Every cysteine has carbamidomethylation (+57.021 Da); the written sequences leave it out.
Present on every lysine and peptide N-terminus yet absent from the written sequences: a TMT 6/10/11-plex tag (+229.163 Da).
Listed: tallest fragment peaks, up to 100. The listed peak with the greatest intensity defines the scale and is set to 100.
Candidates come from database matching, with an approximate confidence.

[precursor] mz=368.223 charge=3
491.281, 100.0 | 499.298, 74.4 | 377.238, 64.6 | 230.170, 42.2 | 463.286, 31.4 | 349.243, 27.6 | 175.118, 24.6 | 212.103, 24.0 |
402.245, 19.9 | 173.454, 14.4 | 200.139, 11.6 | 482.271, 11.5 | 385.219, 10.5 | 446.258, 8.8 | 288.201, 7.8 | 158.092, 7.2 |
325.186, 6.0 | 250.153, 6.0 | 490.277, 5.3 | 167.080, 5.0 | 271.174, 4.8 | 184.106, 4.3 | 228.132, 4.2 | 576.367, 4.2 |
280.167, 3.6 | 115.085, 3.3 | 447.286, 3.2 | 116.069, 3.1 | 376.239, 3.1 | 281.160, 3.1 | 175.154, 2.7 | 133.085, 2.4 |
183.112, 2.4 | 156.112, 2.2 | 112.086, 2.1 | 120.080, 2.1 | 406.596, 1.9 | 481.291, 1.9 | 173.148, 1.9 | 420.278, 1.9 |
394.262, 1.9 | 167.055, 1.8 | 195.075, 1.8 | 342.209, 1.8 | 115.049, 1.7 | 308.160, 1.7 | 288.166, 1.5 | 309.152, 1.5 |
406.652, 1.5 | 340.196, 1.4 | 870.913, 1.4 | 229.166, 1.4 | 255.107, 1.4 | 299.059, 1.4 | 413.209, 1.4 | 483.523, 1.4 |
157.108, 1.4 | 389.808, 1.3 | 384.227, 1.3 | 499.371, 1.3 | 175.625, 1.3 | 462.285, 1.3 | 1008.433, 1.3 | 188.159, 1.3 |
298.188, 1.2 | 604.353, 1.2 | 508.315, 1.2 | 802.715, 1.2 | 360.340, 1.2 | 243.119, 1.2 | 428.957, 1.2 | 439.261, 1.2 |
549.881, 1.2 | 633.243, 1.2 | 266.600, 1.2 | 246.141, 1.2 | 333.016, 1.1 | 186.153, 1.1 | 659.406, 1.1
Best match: FNIPNLR (high, 99%)
Modifications: only the fixed ones
Formula: C48[13C]4H84N13[15N]O12
Theoretical neutral mass: 1101.6498 Da
Backbone bonds with an ion: 6 of 6
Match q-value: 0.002
Neutral mass: 1101.647 Da
Stretches of unproven order: none
Fragment assignments: 175.118 y1, 288.201 y2, 402.245 y3, 499.298 y4, 250.153 y4++, 377.238 b1, 491.281 b2, 157.108 y1-H2O, 158.092 y1-NH3, 271.174 y2-NH3, 385.219 y3-NH3, 481.291 y4-H2O, 482.271 y4-NH3, 349.243 a1, 463.286 a2, 576.367 a3, 184.106 PN-CO internal, 200.139 NI-CO internal, 212.103 PN internal, 228.132 NI internal, 325.186 NIP internal, 112.086 imm R-NH3, 120.080 imm F, 230.170 intact tag

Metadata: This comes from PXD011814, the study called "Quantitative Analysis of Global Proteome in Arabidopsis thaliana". The biological material was derived from Arabidopsis thaliana. Sample conditions: material: seedling. Proteins were proteolysed with trypsin. The instrument in this experiment was Q Exactive; ions were fragmented by HCD.